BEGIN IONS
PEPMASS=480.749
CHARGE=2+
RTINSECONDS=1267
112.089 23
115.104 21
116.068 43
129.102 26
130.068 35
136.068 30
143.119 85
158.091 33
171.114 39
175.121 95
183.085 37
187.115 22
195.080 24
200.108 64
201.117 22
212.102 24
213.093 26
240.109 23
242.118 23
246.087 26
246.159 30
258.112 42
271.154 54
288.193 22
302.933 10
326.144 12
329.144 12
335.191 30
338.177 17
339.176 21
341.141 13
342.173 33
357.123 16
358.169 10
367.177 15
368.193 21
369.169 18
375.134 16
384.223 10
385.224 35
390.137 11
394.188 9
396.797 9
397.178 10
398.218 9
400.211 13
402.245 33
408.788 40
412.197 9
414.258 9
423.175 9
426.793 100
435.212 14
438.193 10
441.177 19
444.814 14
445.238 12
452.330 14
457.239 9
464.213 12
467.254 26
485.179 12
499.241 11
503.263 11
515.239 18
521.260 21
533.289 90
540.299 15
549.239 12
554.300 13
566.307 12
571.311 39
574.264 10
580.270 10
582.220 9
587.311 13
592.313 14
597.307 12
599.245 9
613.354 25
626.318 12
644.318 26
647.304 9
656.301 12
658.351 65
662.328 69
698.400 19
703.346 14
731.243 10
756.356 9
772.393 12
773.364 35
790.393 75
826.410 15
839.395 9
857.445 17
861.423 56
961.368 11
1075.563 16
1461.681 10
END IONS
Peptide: VAQEMNIR (confidence 0.99)
Elemental formula: C39H69N13O13S
Calculated monoisotopic mass: 959.4859 Da
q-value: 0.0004
Organism: Corynebacterium glutamicum
Precursor neutral mass: 959.483 Da
Fragment annotation: y1 +R = 175.12, y3 +NI = 402.25, y4 +M = 533.29, y5 +E = 662.33, y6 +Q = 790.39, y7 +A = 861.42, b2 +VA = 171.11, y1-NH3 = 158.09, y3-NH3 = 385.22, y5-H2O = 644.32, y6-H2O = 772.39, y6-NH3 = 773.36, a2 = 143.12, internal-EMN-H2O = 357.12, internal-EMN = 375.13

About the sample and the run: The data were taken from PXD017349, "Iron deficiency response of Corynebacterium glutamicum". Taxon: Corynebacterium glutamicum ATCC 13032. The study examines how the soil bacterium Corynebacterium glutamicum adjusts its proteome to iron limitation during growth in glucose minimal medium. Wild-type cells were grown with regular (36 µM) or low (1 µM) iron in biological triplicates, with technical replicates, and harvested in late exponential phase. They were analysed by shotgun nanoLC-MS/MS and SWATH-MS quantification. Recorded for this sample: strain: ATCC 13032; genotype: wild type; material: cells; medium: glucose minimal medium; time: late exponential phase; treatment: regular iron; dose: 36 µM iron. Protease for the digest: trypsin. Analysis was carried out on TripleTOF 6600.